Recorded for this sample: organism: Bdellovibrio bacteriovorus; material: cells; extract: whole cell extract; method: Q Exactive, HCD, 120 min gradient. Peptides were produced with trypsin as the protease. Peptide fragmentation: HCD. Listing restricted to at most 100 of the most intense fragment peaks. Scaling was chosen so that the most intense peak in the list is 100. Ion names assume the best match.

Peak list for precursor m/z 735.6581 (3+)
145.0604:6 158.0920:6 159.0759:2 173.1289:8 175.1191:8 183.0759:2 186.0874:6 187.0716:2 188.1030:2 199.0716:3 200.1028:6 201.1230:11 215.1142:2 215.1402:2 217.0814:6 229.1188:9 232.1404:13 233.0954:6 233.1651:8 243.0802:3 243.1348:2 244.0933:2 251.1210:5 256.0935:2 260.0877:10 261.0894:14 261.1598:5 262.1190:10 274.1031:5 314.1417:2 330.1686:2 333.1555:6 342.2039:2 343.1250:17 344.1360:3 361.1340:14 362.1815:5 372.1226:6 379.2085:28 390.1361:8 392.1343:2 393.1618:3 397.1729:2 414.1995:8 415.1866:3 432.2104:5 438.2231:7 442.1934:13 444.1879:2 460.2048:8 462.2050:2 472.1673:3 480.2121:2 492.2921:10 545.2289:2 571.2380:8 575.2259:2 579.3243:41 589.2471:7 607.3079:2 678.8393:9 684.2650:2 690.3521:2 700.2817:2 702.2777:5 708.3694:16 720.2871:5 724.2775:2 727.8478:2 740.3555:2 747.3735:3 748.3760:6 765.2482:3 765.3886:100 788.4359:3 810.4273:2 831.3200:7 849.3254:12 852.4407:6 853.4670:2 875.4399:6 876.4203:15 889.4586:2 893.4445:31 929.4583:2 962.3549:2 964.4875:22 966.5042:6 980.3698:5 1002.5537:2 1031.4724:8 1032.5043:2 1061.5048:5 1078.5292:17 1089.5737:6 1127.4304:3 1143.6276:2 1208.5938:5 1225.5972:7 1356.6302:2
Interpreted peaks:
m/z 175.1191: y1 +R
m/z 232.1404: y2 +G
m/z 379.2085: y3 +F
m/z 492.2921: y4 +I
m/z 579.3243: y5 +S
m/z 708.3694: y6 +E
m/z 765.3886: y7 +G
m/z 893.4445: y8 +Q
m/z 964.4875: y9 +A
m/z 1078.5292: y10 +N
m/z 1225.5972: y11 +F
m/z 1356.6302: y12 +M
m/z 145.0604: b2 +SG
m/z 260.0877: b3 +D
m/z 361.1340: b4 +T
m/z 460.2048: b5 +V
m/z 589.2471: b6 +E
m/z 720.2871: b7 +M
m/z 849.3254: b8 +E
m/z 980.3698: b9 +M
m/z 1127.4304: b10 +F
m/z 158.0920: y1-NH3
m/z 215.1142: y2-NH3
m/z 362.1815: y3-NH3
m/z 690.3521: y6-H2O
m/z 747.3735: y7-H2O
m/z 875.4399: y8-H2O
m/z 876.4203: y8-NH3
m/z 438.2231: y8-H2O²⁺
m/z 1061.5048: y10-NH3
m/z 343.1250: b4-H2O
m/z 442.1934: b5-H2O
m/z 571.2380: b6-H2O
m/z 702.2777: b7-H2O
m/z 831.3200: b8-H2O
m/z 962.3549: b9-H2O
m/z 432.2104: a5
m/z 159.0759: internal GE-CO
m/z 173.1289: internal TV-CO
m/z 186.0874: internal NA
m/z 187.0716: internal GE
m/z 199.0716: internal DT-H2O
m/z 200.1028: internal AQ
m/z 201.1230: internal TV
m/z 217.0814: internal DT
m/z 229.1188: internal VE
m/z 233.0954: internal EM-CO
m/z 233.1651: internal IF-CO
m/z 243.0802: internal EM-H2O
m/z 256.0935: internal GDT-H2O
m/z 261.0894: internal EM
m/z 261.1598: internal IF
m/z 262.1190: internal FN
m/z 274.1031: internal GDT
m/z 330.1686: internal TVE
m/z 333.1555: internal FNA
m/z 372.1226: internal EME-H2O
m/z 390.1361: internal EME
m/z 393.1618: internal MFN
Top candidate: SGDTVEMEMFNAQGESIFGR
Match probability: 0.99
Formula: C92H141N25O34S2 | Theoretical neutral mass: 2203.9514 Da | Error: +0.5 ppm | Intensity explained: 82% | Cleavages seen: 18 of 19 | Organism: Bdellovibrio bacteriovorus | Neutral mass: 2203.952 Da | Residues the ladder does not order: S1-G2